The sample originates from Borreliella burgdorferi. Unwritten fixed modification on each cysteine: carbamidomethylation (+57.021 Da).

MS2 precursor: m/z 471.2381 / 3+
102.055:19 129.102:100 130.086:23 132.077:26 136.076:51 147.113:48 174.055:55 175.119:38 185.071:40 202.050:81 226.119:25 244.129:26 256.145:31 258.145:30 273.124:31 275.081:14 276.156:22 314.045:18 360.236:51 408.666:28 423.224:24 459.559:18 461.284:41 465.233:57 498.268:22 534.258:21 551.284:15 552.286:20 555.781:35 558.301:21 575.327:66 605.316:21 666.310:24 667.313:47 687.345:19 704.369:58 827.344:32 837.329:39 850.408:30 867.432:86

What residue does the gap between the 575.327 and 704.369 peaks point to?
Taking the difference yields 129.042, in agreement with glutamate (E), residue mass 129.043.

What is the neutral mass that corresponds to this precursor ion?
The value is 1410.692 Da, the product of (m/z − 1.00728) and 3.

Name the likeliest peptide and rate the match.
W[Oxidation]VDKYENTGKR (almost certain, 99%)

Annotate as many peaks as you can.
102.06 = Imm-E, 136.08 = Imm-Y, 175.12 = y1, 244.13 = internal DK, 273.12 = internal NTG, 360.24 = y3, 461.28 = y4, 465.23 = parent-H2O+++, 498.27 = y8++, 555.78 = y9++, 558.30 = y5-NH3, 575.33 = y5, 605.32 = y10++, 687.35 = y6-NH3, 704.37 = y6, 850.41 = y7-NH3, 867.43 = y7